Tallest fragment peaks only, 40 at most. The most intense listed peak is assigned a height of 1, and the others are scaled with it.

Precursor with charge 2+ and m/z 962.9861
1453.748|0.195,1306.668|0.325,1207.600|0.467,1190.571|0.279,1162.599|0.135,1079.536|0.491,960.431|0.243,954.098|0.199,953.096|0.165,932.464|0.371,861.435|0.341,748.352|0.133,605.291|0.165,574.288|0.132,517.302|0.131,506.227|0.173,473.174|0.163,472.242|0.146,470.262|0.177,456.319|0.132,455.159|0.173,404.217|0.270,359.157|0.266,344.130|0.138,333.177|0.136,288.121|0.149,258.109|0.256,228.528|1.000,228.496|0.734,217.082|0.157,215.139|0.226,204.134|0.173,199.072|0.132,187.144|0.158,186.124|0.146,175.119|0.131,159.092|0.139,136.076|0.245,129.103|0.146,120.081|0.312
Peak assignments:
204.134  y1
333.177  y2
404.217  y3
517.302  y4
861.435  y7
932.464  y8
1079.536  y9
1207.600  y10
1306.668  y11
1453.748  y12
215.139  b2
472.242  b5
186.124  y1-18
1190.571  y10-17
187.144  a2
258.109  internal QE
288.121  internal TGE
359.157  internal TGEA
120.081  imm. F
Candidate sequences:
* ITGEAFVQFASQELAEK[Carbamidomethyl] (0.60)
* ITGEAFVQFASQELAE[Carbamidomethyl]K (0.15)
Localization is not certain.
Precursor neutral mass: 1923.958 Da

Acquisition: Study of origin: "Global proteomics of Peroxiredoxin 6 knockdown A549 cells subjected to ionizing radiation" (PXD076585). Origin (species): Homo sapiens. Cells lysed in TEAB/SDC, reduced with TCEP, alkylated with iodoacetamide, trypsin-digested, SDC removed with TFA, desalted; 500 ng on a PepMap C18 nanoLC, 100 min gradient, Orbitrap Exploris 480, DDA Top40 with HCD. The sample: strain: A549; material: cells. For digestion, trypsin was used. The peptide ions were fragmented by HCD; the mass spectrometer was Orbitrap Exploris 480.